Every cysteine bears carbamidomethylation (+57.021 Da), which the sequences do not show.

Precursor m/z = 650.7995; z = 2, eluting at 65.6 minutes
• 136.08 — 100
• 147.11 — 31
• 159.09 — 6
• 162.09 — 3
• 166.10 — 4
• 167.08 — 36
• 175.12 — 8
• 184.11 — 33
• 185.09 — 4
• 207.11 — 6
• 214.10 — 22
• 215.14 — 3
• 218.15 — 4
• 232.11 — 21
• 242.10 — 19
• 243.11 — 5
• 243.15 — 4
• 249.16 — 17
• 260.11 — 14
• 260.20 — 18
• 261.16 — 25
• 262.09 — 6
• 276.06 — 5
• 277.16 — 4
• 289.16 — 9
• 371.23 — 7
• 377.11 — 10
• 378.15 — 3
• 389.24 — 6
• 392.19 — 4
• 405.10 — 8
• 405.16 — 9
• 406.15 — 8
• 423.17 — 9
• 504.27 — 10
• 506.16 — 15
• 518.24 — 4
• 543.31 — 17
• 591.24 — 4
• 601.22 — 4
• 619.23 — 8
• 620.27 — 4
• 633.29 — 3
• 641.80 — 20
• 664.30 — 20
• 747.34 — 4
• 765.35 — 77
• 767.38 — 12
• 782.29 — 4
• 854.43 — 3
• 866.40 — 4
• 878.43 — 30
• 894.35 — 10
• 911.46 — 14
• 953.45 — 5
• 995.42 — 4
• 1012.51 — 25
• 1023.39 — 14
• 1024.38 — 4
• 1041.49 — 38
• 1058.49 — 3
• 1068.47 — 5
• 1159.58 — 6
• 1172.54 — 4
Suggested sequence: QMYITCDELK
Certainty: near certain
Could also be: none found
Modified residues: only the fixed ones | Calculated mass: 1299.5839 Da | Error: +0.4 ppm | Explained intensity: 63% | Bond coverage: 9 of 9 | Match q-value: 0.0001 | Protein: Uncharacterized protein (A0A8R2AKT2) | Observed mass: 1299.584 Da
Fragment matches:
| m/z | ion |
|---|---|
| 136.08 | imm(Y) |
| 765.35 | y6 |
| 1041.49 | y8 |
| 147.11 | y1 |
| 878.43 | y7 |
| 232.11 | a2 |
| 641.80 | precursor-H2O++ |
| 664.30 | y5 |
| 242.10 | b2-H2O |
| 260.20 | y2 |
| 249.16 | YI-CO internal |
| 506.16 | TCDE internal |
| 260.11 | b2 |
| 1023.39 | b8-H2O |
| 504.27 | y4 |
| 894.35 | b7-H2O |
| 377.11 | TCD internal |
| 405.16 | b3-H2O |
| 423.17 | b3 |
| 406.15 | b3-NH3 |
| 371.23 | y3-H2O |
| 262.09 | TC internal |
| 389.24 | y3 |
| 276.06 | CD internal |
| 1172.54 | y9 |
| 277.16 | YI internal |
| 1024.38 | b8-NH3 |
| 747.34 | y6-H2O |
| 518.24 | b4-H2O |
| 215.14 | IT internal |

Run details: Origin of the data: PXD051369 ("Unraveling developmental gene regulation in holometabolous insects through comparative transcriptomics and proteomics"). Taxon: Bombyx mori. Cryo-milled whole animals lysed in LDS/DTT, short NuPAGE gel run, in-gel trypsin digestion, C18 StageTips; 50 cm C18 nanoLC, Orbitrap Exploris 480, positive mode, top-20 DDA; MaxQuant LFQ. Recorded for this sample: material: whole animal; time: pupa, day 3 post-pupation; stage: pupa. Digest: trypsin. How were the spectra acquired? On Orbitrap Exploris 480, using HCD.